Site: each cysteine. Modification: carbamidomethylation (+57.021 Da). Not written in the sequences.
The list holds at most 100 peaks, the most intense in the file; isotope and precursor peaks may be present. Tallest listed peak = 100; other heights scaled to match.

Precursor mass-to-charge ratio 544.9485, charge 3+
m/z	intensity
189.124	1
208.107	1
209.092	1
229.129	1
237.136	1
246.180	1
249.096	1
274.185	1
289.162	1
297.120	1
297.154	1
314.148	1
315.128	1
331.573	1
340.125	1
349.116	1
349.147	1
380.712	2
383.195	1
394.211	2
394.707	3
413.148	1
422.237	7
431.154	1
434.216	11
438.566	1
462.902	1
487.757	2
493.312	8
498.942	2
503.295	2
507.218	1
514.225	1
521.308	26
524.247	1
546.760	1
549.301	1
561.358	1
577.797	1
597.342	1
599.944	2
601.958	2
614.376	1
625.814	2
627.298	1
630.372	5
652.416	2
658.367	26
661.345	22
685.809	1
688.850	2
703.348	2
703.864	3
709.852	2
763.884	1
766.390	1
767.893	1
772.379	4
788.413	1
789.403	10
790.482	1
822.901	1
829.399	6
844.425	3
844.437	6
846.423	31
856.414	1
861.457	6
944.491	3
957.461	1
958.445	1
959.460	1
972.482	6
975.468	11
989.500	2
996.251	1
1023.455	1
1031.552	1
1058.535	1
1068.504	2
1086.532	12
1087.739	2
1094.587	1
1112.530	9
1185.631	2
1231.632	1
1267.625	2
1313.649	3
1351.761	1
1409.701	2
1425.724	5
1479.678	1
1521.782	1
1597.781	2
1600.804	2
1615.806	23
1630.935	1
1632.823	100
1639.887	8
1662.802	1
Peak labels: 208.11 [b2-H2O] | 209.09 [b2-NH3] | 237.14 [VH internal] | 274.19 [y2] | 297.12 [EGQ-H2O internal] | 315.13 [EGQ internal] | 394.21 [b7++] | 422.24 [b4] | 434.22 [y3] | 493.31 [a5] | 503.30 [b5-H2O] | 521.31 [b5] | 630.37 [a6] | 658.37 [b6] | 661.35 [y5] | 772.38 [y6-NH3] | 789.40 [y6] | 829.40 [y7-NH3] | 844.44 [b8] | 846.42 [y7] | 944.49 [a9] | 957.46 [y8-H2O] | 958.45 [y8-NH3] | 972.48 [b9] | 975.47 [y8] | 1058.54 [a10] | 1068.50 [b10-H2O] | 1086.53 [b10] | 1112.53 [y9] | 1632.82 [prec]
First choice: QPIT[Dehydrated]VHEGQNICVR
Confidence: 0.85
Not ruled out: another sequence or form (confidence 0.15)
Precursor error: +2.1 ppm; Explained intensity: 71%; Bonds covered: 9 of 13; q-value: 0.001; Protein: Protein arginine N-methyltransferase 5 (Prmt5, Q8CIG8); Location: 588-601; Measured neutral mass: 1631.824 Da; Order taken from the database: Q1-T4, V13-R14

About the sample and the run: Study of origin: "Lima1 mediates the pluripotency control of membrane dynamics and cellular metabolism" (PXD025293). The origin of the sample is Mus musculus. Conditions of this sample: treatment: proximity-dependent biotinylation of Lima1 interactors; extract: anti-biotin antibody enrichment of biotinylated peptides. Cleaved with trypsin. MS/MS acquired on timsTOF Pro. Processing: isotope clusters collapsed and converted to charge 1; other peaks left as measured.